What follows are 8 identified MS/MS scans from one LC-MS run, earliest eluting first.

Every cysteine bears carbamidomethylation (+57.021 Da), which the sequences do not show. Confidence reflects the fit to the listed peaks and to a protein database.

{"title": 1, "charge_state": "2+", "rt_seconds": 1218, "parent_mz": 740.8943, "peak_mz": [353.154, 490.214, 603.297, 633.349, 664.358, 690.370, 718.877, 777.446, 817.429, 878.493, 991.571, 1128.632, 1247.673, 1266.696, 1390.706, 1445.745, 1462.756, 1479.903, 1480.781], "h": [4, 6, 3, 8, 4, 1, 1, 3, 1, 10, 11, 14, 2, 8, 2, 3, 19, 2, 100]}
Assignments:
- 353.154: b3
- 490.214: b4
- 603.297: b5
- 633.349: y11++
- 664.358: y6
- 690.370: y12++
- 777.446: y7
- 817.429: b7
- 878.493: y8
- 991.571: y9
- 1128.632: y10
- 1247.673: y11-H2O
- 1480.781: precursor
Hits:
1. TNHHLTISTTSIR 0.99

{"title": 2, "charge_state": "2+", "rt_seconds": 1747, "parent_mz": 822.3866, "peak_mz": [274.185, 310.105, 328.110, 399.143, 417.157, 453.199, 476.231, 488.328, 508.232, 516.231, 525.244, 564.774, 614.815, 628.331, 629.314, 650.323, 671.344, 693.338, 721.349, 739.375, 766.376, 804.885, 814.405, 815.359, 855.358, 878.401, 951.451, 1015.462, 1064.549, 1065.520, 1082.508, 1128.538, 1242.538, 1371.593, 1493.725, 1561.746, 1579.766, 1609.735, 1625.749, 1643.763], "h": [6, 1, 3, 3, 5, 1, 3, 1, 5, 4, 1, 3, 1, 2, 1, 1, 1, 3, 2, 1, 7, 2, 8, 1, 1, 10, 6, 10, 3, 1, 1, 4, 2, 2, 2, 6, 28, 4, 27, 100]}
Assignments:
- 274.185: y2
- 328.110: b3-H2O
- 399.143: b4-H2O
- 417.157: b4
- 476.231: y9-CH4SO++
- 508.232: y9++
- 516.231: b5
- 564.774: y10++
- 629.314: b6
- 693.338: y13++
- 766.376: b7
- 814.405: y8-CH4SO
- 878.401: y8
- 1015.462: y9
- 1064.549: y10-CH4SO
- 1128.538: y10
- 1643.763: precursor
Hits:
1. EESAVIHGEM(ox)VGDVR 0.90

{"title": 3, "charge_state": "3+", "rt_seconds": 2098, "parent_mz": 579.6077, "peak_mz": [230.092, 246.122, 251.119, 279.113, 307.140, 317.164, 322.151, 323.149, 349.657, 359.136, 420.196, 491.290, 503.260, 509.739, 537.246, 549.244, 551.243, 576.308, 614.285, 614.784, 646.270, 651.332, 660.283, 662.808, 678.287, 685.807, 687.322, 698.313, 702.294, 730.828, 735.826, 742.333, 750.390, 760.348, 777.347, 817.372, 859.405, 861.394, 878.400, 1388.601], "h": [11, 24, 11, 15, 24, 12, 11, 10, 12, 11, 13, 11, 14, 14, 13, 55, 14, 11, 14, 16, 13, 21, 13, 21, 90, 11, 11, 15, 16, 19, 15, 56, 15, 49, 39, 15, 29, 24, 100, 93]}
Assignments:
- 359.136: int. PCT
- 420.196: y3
- 549.244: y4
- 660.283: y5-H2O
- 678.287: y5
- 742.333: b6-H2O
- 760.348: b6
- 777.347: y6
- 859.405: b7
- 861.394: y7-NH3
- 878.400: y7
Hits:
1. CLKPCTVTVEEMNR 0.90

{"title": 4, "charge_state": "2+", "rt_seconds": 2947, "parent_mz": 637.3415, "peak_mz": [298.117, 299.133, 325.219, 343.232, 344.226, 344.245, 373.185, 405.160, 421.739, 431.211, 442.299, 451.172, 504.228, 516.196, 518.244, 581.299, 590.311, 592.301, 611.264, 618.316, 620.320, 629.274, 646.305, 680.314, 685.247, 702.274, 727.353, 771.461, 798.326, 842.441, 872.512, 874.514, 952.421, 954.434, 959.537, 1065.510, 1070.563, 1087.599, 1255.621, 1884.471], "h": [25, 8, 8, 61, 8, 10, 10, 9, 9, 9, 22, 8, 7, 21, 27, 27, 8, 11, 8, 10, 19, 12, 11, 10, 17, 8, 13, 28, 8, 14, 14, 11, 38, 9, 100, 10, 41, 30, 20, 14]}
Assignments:
- 298.117: b2-NH3
- 343.232: y3
- 405.160: int. STTD
- 431.211: int. TTDI
- 442.299: y4
- 702.274: b6-NH3
- 771.461: y7
- 872.512: y8
- 959.537: y9
- 1070.563: y10-NH3
- 1087.599: y10
Hits:
1. WQSTTDIVPVK 0.99

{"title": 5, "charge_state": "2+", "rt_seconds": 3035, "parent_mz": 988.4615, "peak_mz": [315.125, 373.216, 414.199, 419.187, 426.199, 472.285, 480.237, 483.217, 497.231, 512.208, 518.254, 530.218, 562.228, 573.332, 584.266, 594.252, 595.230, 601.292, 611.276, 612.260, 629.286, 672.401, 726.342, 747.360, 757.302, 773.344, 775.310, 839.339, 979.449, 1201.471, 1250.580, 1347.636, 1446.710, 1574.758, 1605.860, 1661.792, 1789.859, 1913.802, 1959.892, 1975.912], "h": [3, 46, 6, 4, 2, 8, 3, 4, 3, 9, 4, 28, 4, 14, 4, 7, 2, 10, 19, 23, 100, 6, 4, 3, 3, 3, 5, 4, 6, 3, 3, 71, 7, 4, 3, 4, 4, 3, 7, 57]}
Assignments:
- 315.125: b3
- 373.216: y3
- 472.285: y4
- 512.208: b5-H2O
- 530.218: b5
- 573.332: y5
- 601.292: a6
- 611.276: b6-H2O
- 612.260: b6-NH3
- 629.286: b6
- 672.401: y6
- 726.342: b7
- 979.449: precursor-H2O++
- 1250.580: y11
- 1347.636: y12
- 1446.710: y13
- 1574.758: y14
- 1661.792: y15
- 1789.859: y16
- 1975.912: precursor
Hits:
1. ADQSQVPCGTEMVTVPTR 0.99

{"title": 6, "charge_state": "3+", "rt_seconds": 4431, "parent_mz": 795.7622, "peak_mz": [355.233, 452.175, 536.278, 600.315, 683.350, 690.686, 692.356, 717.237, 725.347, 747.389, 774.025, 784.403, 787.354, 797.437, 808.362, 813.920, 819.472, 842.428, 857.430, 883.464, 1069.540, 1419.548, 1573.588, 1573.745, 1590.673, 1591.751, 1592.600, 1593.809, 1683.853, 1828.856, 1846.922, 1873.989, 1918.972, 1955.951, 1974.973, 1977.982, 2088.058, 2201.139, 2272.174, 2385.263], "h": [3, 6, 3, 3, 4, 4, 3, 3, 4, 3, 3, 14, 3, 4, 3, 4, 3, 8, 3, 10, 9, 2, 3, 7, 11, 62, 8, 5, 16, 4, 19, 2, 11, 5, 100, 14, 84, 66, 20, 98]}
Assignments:
- 355.233: int. ALLG
- 813.920: y13++
- 842.428: y14++
- 1683.853: y14
- 1846.922: y15
- 1873.989: b17
- 1974.973: y17
- 2088.058: y18
- 2201.139: y19
- 2272.174: y20
- 2385.263: precursor
Hits:
1. LALLGAYGHYLRPYVGEHLDK 0.90

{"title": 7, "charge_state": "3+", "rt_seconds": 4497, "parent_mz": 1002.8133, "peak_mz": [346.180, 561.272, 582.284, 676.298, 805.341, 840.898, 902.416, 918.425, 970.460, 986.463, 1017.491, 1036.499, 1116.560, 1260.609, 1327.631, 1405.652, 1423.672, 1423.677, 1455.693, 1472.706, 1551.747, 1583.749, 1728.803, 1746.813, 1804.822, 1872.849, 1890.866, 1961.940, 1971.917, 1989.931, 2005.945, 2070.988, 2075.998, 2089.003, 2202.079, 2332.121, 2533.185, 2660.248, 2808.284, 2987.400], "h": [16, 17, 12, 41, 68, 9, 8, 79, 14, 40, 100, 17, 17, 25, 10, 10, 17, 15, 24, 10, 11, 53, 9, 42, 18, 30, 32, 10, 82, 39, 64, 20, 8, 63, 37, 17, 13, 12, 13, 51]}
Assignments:
- 346.180: y3
- 561.272: y5
- 582.284: int. PLDQQ
- 676.298: y6
- 805.341: y7
- 902.416: b16++
- 918.425: y8
- 986.463: b18-H2O++
- 1017.491: y9
- 1036.499: b19-NH3++
- 1116.560: y10
- 1260.609: y12
- 1327.631: b12
- 1423.677: y13
- 1455.693: b13
- 1551.747: y14
- 1583.749: b14
- 1728.803: b15-H2O
- 1746.813: b15
- 1872.849: b17-H2O
- 1890.866: b17
- 1961.940: a18
- 1971.917: b18-H2O
- 1989.931: b18
- 2070.988: b19-H2O
- 2075.998: y19
- 2089.003: b19
- 2202.079: b20
- 2533.185: b23
- 2808.284: y25
Hits:
1. VVTMDTHFAPLDQQYGSVVLEDSQGNR 0.99

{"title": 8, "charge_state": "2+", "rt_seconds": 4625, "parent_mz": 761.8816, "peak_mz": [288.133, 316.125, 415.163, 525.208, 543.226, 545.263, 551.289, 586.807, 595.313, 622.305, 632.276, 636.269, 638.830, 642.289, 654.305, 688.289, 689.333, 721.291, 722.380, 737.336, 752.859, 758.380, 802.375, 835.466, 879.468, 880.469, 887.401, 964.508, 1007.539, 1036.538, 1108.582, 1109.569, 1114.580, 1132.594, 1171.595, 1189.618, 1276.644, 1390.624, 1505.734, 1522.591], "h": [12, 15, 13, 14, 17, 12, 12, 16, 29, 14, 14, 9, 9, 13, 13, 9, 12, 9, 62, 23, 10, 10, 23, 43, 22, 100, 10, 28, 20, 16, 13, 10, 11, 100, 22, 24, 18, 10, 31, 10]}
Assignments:
- 288.133: a2
- 316.125: b2
- 551.289: y4
- 595.313: y11-H2O++
- 802.375: b7
- 879.468: y8
- 1007.539: y9
- 1108.582: y10
- 1189.618: y11-H2O
Hits:
1. EWVTQASGIWFAK 0.99

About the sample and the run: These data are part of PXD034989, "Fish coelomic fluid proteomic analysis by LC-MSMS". Peptides were produced with trypsin as the protease. Note that the instrument was timsTOF Pro.